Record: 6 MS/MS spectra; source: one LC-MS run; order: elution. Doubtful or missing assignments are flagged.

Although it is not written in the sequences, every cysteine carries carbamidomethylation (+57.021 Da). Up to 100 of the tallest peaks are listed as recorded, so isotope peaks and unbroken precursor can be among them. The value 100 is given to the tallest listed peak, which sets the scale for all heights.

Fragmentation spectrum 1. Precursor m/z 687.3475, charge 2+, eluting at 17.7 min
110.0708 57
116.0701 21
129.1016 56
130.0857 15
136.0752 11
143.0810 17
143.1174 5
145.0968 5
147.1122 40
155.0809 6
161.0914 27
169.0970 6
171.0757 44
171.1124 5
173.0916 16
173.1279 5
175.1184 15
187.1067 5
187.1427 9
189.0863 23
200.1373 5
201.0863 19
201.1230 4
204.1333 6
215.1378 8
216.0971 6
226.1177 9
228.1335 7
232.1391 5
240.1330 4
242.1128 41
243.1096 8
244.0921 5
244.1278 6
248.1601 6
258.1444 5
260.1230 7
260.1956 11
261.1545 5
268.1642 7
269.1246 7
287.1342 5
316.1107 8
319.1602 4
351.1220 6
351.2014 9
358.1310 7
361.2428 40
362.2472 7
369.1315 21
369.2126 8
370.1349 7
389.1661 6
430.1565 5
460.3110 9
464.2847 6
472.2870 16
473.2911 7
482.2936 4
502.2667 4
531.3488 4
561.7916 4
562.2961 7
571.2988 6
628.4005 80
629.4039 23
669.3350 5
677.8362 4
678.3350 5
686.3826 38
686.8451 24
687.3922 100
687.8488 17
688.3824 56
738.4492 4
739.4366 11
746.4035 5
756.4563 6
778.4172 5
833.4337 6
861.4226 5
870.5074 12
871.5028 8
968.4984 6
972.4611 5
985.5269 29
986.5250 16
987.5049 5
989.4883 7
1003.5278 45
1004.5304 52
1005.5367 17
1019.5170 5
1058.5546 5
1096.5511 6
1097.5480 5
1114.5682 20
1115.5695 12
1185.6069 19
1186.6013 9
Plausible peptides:
  STAEDNQPAVTIK (99%)
Modified residues: none; Share of listed intensity explained: 51%; Neutral mass: 1372.680 Da
Peaks accounted for: y1-H2O = 129.1016, y1-NH3 = 130.0857, internal AV-CO = 143.1174, internal TA-CO = 145.0968, y1 = 147.1122, internal TA-H2O = 155.0809, a2 = 161.0914, internal PA = 169.0970, b2-H2O = 171.0757, internal AV = 171.1124, internal TA = 173.0916, internal VT-CO = 173.1279, internal TI-CO = 187.1427, b2 = 189.0863, internal AE = 201.0863, internal VT = 201.1230, internal TI = 215.1378, internal QP = 226.1177, b3-H2O = 242.1128, internal NQ = 243.1096, b3 = 260.1230, y2 = 260.1956, internal PAV = 268.1642, internal AED = 316.1107, y3 = 361.2428, y3 13C = 362.2472, internal PAVT = 369.2126, b4 = 389.1661, internal AEDN = 430.1565, y4 = 460.3110, internal PAVTI = 482.2936, y5 = 531.3488, y6 = 628.4005, y6 13C = 629.4039, p-H2O(2+) = 678.3350, y7-H2O = 738.4492, y7-NH3 = 739.4366, y7 = 756.4563, y8 = 870.5074, y8 13C = 871.5028, y9-NH3 = 968.4984, y9 = 985.5269, y9 13C = 986.5250, y10-H2O = 1096.5511, y10-H2O 13C = 1097.5480, y10 = 1114.5682, y10 13C = 1115.5695, y11 = 1185.6069, y11 13C = 1186.6013

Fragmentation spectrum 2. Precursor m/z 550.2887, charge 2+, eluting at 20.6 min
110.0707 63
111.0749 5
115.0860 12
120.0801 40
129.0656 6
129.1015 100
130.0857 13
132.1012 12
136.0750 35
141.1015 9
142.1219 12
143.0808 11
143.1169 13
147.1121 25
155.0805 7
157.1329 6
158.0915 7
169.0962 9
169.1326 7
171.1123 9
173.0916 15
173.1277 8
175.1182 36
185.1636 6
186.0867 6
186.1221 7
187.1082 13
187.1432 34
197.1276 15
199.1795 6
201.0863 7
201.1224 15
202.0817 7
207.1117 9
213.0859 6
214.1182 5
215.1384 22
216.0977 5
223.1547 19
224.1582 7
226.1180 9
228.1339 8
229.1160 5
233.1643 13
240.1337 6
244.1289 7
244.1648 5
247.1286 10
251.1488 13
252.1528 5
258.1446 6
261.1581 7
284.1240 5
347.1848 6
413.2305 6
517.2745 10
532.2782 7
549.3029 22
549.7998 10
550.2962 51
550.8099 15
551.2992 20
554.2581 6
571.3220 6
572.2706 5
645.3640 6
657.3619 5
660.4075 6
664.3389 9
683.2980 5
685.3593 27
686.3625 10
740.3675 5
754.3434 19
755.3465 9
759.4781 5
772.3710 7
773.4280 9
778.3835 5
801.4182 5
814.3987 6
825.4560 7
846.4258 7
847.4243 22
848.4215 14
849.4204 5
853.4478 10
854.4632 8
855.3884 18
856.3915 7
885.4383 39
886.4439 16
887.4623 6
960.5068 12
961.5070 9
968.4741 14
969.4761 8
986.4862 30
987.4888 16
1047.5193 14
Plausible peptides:
  ITAERNPADL (99%)
Modified residues: none; Share of listed intensity explained: 23%; Neutral mass: 1098.563 Da
Peaks accounted for: y1 = 132.1012, a2 = 187.1432, b2-H2O = 197.1276, b2 = 215.1384, y2-H2O = 229.1160, y2 = 247.1286, internal PAD = 284.1240, b5 = 571.3220, a6 = 657.3619, b6 = 685.3593, b6 13C = 686.3625, y7 = 814.3987, a8 = 825.4560, b8 = 853.4478, y8 = 885.4383, y8 13C = 886.4439, b9 = 968.4741, b9 13C = 969.4761, y9 = 986.4862, y9 13C = 987.4888

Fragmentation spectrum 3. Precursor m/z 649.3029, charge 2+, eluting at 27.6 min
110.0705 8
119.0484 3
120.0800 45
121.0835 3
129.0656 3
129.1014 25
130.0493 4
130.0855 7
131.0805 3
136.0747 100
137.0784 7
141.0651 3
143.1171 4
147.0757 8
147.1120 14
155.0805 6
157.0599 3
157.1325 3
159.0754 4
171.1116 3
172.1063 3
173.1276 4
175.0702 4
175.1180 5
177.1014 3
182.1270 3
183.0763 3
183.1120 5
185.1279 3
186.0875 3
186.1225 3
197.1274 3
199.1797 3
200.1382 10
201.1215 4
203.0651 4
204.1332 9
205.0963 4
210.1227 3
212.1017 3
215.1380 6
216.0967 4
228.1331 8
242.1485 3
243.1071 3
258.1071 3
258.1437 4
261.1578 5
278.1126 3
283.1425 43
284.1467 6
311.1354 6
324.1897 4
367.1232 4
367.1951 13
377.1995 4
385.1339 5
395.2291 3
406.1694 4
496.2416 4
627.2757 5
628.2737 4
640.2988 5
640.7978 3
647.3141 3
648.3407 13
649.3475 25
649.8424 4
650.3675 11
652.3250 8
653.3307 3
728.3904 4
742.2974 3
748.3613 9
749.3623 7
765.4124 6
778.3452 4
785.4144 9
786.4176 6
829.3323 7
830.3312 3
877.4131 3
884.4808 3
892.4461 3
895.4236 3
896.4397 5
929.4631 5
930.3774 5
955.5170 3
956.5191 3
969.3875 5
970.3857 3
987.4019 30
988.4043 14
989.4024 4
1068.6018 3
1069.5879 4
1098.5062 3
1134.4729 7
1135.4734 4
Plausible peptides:
  QADSMIFQTEK (90%)
Modified residues: none; Share of listed intensity explained: 22%; Neutral mass: 1296.591 Da
Peaks accounted for: immonium F = 120.0800, immonium F 13C = 121.0835, y1-H2O = 129.1014, y1-NH3 = 130.0855, y1 = 147.1120, a2 = 172.1063, b2-NH3 = 183.0763, y2-H2O = 258.1437, y3 = 377.1995, b4-NH3 = 385.1339, p-H2O(2+) = 640.2988, p-H2O(2+) 13C = 640.7978, y5 = 652.3250, y5 13C = 653.3307, y6 = 765.4124, y7 = 896.4397, y9 = 1098.5062, b10-NH3 = 1134.4729, b10-NH3 13C = 1135.4734

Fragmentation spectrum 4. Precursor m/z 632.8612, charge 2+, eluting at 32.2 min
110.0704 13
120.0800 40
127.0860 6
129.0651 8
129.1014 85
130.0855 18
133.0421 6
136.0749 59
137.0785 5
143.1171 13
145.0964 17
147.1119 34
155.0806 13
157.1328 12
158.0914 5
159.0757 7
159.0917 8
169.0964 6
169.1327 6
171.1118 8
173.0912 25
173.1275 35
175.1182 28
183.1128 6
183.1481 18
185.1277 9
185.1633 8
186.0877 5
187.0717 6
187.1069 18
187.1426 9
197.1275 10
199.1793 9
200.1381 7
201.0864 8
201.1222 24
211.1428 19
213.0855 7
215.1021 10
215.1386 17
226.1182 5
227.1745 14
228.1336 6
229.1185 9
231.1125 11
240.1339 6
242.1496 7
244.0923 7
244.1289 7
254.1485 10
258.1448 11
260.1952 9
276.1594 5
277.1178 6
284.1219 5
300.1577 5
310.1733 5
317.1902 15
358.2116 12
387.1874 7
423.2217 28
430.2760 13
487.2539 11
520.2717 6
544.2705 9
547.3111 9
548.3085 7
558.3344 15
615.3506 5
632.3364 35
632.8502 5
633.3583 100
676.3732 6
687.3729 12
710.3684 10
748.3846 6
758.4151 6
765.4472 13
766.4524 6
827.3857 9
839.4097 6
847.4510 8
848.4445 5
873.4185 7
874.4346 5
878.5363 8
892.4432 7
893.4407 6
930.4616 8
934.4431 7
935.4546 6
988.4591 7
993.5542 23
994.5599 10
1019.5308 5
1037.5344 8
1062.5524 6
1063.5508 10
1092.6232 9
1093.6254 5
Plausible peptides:
  ATVDLYDKIVK (99%)
Modified residues: none; Share of listed intensity explained: 28%; Neutral mass: 1263.708 Da
Peaks accounted for: y1-H2O = 129.1014, y1-NH3 = 130.0855, immonium Y = 136.0749, immonium Y 13C = 137.0785, a2 = 145.0964, y1 = 147.1119, b2-H2O = 155.0806, b2 = 173.0912, b3-H2O = 254.1485, b4 = 387.1874, internal LYDK = 520.2717, y6 = 765.4472, y6 13C = 766.4524, y7 = 878.5363, y8 = 993.5542, y8 13C = 994.5599, b9 = 1019.5308, y9 = 1092.6232, y9 13C = 1093.6254

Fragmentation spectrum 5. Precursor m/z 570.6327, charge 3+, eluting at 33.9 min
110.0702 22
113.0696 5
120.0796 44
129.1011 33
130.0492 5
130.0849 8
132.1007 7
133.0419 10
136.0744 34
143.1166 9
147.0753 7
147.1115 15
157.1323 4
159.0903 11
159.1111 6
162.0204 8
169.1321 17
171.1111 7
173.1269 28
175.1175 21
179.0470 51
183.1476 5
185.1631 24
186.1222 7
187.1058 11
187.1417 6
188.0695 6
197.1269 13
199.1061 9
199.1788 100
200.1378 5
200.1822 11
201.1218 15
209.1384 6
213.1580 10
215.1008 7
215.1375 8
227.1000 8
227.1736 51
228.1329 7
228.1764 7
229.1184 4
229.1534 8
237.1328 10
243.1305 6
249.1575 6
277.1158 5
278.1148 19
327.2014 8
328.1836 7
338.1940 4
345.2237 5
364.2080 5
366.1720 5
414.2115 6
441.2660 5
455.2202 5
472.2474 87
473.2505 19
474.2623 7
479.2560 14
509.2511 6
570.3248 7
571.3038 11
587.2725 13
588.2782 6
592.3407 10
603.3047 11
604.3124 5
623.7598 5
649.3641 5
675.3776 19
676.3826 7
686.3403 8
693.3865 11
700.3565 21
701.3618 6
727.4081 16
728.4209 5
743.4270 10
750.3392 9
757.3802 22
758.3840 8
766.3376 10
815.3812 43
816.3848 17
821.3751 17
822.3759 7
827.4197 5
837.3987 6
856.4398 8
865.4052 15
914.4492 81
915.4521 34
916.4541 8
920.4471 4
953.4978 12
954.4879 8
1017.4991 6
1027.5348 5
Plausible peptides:
  HVELLTPVAM[Oxidation]EEGLR (90%)
Modified residues: oxidation on M10; Share of listed intensity explained: 19%; Neutral mass: 1708.876 Da
Peaks accounted for: immonium H = 110.0702, y1 = 175.1175, a2 = 209.1384, b2 = 237.1328, b6-H2O(2+) = 338.1940, y3 = 345.2237, b3 = 366.1720, y4 = 474.2623, b4 = 479.2560, y9(2+) = 509.2511, b5 = 592.3407, y5 = 603.3047, y5 13C = 604.3124, b6-H2O = 675.3776, b6-H2O 13C = 676.3826, y6-CH4SO = 686.3403, b6 = 693.3865, y6 = 750.3392, y7-CH4SO = 757.3802, y7-CH4SO 13C = 758.3840, y7 = 821.3751, y7 13C = 822.3759, y8-CH4SO = 856.4398, y8 = 920.4471, y9-CH4SO = 953.4978, y9 = 1017.4991

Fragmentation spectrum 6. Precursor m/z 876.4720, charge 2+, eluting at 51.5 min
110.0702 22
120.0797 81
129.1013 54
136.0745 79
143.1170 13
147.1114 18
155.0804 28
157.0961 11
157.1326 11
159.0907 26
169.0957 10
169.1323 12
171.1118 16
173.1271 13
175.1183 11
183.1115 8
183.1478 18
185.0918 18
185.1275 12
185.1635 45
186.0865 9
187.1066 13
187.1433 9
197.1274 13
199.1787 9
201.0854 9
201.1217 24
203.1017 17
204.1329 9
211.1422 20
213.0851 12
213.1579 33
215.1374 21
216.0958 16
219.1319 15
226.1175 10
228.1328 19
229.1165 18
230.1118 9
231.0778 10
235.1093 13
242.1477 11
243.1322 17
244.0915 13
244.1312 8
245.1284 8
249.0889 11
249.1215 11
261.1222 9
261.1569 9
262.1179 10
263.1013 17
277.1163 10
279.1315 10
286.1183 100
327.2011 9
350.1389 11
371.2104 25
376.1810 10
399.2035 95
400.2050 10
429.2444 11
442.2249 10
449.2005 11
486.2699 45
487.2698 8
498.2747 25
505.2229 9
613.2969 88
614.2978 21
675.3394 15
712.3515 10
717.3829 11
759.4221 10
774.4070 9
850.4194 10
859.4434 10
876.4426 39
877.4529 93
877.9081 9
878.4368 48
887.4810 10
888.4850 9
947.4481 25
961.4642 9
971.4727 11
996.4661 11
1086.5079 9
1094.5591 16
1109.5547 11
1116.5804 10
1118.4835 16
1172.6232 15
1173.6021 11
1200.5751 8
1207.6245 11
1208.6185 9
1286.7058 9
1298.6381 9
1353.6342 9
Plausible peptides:
  VLNDKFGILDGLM[Oxidation]TTV (80%)
  another sequence or form (20%)
Neutral mass: 1750.929 Da
Peaks accounted for: immonium F = 120.0797, a2 = 185.1635, y2-H2O = 201.1217, b2 = 213.1579, y2 = 219.1319, b3 = 327.2011, b4 = 442.2249, y4-H2O = 449.2005, b6 = 717.3829, b7 = 774.4070, b8 = 887.4810, b8 13C = 888.4850, b11 = 1172.6232

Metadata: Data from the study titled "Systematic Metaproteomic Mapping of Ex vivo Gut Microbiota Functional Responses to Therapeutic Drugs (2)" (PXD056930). Experimental condition: organism: human gut metagenome; material: feces (ex vivo cultured gut microbiota). Digest: trypsin. MS instrument: Orbitrap Exploris 480 | fragmentation: HCD.